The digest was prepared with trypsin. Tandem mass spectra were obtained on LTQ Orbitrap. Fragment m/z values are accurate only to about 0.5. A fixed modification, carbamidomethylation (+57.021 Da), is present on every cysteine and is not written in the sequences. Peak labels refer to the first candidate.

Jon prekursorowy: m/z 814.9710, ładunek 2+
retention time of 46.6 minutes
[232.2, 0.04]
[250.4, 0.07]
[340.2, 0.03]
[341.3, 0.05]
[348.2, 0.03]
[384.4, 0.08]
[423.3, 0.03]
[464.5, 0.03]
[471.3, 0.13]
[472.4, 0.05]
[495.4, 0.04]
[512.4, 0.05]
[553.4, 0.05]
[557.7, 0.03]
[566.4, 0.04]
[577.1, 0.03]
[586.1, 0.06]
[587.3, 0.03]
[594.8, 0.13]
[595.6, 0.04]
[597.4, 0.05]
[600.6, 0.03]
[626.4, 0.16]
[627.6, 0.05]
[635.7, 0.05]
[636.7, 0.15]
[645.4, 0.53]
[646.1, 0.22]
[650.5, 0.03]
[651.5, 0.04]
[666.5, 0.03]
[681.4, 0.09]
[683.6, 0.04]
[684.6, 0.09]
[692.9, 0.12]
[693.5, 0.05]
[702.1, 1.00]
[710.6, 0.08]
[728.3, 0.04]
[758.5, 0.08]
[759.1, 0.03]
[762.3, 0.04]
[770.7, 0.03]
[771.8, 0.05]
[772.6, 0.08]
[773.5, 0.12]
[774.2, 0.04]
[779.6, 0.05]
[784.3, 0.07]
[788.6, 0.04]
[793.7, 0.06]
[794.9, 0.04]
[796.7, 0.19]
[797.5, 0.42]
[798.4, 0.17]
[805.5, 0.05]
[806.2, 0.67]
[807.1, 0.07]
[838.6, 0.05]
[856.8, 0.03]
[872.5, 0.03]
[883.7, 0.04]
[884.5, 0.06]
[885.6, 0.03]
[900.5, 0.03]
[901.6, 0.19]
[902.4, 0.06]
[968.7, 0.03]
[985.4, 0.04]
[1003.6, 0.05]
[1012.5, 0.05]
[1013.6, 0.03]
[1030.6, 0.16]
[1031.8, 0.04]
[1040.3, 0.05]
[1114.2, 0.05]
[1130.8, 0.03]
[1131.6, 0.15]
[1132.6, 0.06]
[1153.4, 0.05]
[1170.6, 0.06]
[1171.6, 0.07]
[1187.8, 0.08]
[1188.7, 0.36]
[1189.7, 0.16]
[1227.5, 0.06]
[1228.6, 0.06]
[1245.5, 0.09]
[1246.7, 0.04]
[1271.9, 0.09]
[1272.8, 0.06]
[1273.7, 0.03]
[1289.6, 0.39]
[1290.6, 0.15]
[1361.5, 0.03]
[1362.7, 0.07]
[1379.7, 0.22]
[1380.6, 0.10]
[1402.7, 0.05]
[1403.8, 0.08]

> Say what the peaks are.
* 702.1 = y12^2
* 806.2 = prec-H2O^2
* 645.4 = y11^2
* 1289.6 = y11
* 1188.7 = y10
* 1379.7 = b12
* 901.6 = y7
* 1030.6 = y8
* 626.4 = y5
* 1189.7 = y10 iso1
* 1290.6 = y11 iso1
* 1131.6 = y9
* 594.8 = y10^2
* 692.9 = y12-H2O^2
* 773.5 = y6
* 1380.6 = b12 iso1
* 1245.5 = b11
* 384.4 = y3
* 710.6 = b7-H2O
* 250.4 = y2
* 1362.7 = b12-NH3
* 1171.6 = y10-NH3
* 1132.6 = y9 iso1
* 884.5 = y7-NH3
* 1228.6 = b11-NH3
* 1170.6 = y10-H2O
* 512.4 = y4
* 1012.5 = y8-H2O
* 1003.6 = b9
* 1402.7 = y12
* 838.6 = b8-H2O
* 495.4 = y4-NH3
* 1031.8 = y8 iso1
* 728.3 = b7
* 232.2 = y2-H2O
* 885.6 = y7-NH3 iso1
* 340.2 = b3
* 423.3 = b4-H2O

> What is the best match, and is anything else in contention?
LLITGTEQFNQK(+6)PK(+6), probability 99%